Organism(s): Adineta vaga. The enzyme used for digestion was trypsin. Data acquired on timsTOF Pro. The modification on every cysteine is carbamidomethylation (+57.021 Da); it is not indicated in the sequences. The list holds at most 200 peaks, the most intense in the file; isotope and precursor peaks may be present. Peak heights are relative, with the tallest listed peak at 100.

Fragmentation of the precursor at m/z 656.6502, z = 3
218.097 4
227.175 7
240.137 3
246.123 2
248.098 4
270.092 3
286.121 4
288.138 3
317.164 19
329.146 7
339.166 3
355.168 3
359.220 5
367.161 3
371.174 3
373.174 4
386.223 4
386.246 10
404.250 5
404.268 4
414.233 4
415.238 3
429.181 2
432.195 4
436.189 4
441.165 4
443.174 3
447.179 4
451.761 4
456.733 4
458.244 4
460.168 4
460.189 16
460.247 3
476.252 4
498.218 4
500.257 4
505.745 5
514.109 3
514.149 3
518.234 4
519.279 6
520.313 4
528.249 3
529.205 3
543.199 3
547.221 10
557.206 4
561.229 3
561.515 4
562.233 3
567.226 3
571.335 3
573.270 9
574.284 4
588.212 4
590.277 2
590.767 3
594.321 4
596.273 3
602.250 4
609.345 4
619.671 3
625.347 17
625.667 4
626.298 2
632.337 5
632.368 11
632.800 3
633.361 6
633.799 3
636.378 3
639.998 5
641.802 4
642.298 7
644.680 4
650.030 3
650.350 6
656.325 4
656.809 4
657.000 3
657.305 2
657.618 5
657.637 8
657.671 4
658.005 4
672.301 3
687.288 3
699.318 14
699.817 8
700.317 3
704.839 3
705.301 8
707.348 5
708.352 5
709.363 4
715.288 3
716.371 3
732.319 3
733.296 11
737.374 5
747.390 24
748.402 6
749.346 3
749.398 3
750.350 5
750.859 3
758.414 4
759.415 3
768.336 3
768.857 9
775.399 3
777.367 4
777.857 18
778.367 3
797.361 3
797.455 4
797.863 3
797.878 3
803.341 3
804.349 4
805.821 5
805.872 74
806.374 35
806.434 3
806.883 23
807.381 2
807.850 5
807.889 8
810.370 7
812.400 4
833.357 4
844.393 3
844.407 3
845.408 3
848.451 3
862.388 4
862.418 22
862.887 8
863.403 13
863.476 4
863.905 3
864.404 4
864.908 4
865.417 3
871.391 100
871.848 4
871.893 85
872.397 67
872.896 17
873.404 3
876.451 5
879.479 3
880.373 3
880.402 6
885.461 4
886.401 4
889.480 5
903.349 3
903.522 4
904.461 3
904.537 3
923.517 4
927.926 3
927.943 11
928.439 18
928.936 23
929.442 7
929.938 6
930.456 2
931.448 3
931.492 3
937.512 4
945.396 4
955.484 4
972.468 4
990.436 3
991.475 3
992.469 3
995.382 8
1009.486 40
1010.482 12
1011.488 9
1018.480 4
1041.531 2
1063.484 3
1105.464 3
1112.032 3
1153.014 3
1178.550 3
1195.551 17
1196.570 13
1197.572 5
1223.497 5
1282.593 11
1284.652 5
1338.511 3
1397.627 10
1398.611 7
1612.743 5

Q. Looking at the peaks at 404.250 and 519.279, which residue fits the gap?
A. The two peaks differ by 115.029; this matches aspartate (D), residue mass 115.027.

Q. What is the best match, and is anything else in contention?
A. ILMGGVDSWFDDLDEKK
Confidence: firm, 99%

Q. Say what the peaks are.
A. 404.250: y_3, 519.279: y_4, 632.368: y_5, 747.390: y_6, 862.418: y_7, 1009.486: y_8, 1195.551: y_9, 1282.593: y_10, 641.802: y_10++, 1397.627: y_11, 699.318: y_11++, 777.367: y_13++, 805.872: y_14++, 871.391: y_15++, 927.943: y_16++, 227.175: b_2, 571.335: b_6, 386.246: y_3-H2O, 844.407: y_7-H2O, 991.475: y_8-H2O, 992.469: y_8-NH3, 1178.550: y_9-NH3, 632.800: y_10-H2O++, 768.857: y_13-NH3++, 797.361: y_14-NH3++, 862.388: y_15-H2O++, 862.887: y_15-NH3++, 329.146: int(GGVD), 373.174: int(DEK), 699.817: y_11++ M+1, 700.317: y_11++ M+2, 797.863: y_14-NH3++ M+1, 806.374: y_14++ M+1, 806.883: y_14++ M+2, 807.381: y_14++ M+3, 845.408: y_7-H2O M+1, 871.893: y_15++ M+1, 872.397: y_15++ M+2, 872.896: y_15++ M+3, 928.439: y_16++ M+1, 928.936: y_16++ M+2, 929.442: y_16++ M+3, 1010.482: y_8 M+1, 1011.488: y_8 M+2